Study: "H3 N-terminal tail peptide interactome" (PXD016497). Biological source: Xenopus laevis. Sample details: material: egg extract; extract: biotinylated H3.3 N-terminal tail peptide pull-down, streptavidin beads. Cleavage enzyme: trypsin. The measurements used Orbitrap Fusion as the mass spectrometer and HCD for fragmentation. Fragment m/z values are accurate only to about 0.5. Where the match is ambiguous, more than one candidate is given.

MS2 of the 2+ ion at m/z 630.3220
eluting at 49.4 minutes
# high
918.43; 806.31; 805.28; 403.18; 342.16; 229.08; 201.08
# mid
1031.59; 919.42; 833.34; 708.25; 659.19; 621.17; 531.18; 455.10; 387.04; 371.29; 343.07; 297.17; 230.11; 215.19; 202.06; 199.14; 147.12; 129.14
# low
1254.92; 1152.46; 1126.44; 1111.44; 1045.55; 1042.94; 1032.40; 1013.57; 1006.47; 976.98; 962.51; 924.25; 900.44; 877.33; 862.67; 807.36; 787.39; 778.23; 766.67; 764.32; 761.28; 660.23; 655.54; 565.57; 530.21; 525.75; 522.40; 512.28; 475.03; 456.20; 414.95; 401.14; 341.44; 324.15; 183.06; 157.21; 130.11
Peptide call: DLLLPSSEEEK, probability 99%
Mods: none | Mass error: +0.1 ppm | Intensity explained: 71% | Bond coverage: 6 of 10 | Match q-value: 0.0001 | Observed mass: 1258.629 Da
Peak identities:
- 129.14: y1-H2O
- 147.12: y1
- 201.08: a2
- 229.08: b2
- 324.15: b3-H2O
- 342.16: b3
- 403.18: y7(2+)
- 455.10: b4
- 621.17: y5
- 708.25: y6
- 787.39: y7-H2O
- 805.28: y7
- 806.31: y7 isotope
- 900.44: y8-H2O
- 918.43: y8
- 919.42: y8 isotope
- 1013.57: y9-H2O
- 1031.59: y9
- 1032.40: y9 isotope